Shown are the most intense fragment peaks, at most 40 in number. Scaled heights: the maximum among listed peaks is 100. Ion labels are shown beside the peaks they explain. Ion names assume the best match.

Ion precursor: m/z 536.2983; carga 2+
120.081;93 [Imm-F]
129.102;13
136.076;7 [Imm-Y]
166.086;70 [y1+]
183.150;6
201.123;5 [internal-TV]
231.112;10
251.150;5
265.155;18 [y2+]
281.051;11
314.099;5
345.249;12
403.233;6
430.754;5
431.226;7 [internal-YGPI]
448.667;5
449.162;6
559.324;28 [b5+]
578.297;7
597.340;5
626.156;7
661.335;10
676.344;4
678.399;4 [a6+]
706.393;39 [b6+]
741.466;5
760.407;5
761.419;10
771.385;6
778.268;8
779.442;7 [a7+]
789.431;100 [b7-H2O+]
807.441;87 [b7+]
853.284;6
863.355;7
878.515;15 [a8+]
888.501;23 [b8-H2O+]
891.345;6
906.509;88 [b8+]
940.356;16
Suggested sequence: KYGPIFTVF (confidence 0.99)
Modifications: none | Precursor mass error: +1.8 ppm | Backbone bonds with an ion: 4 of 8 | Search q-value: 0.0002 | Source protein: 24-hydroxycholesterol 7-alpha-hydroxylase (CYP39A1, Q9NYL5) | Position in protein: 59-67 | Species: Homo sapiens | Measured neutral mass: 1070.582 Da | Order taken from the database: K1-I5

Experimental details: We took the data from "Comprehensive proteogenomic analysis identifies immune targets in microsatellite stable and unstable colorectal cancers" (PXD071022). This one is from Homo sapiens. Conditions of this sample: material: primary tumor tissue (large intestine); clinical group: colorectal adenocarcinoma; extract: HLA class I peptides (W6/32 immunoprecipitation). The workflow contained no protease digestion step. Spectra were acquired on Orbitrap Ascend.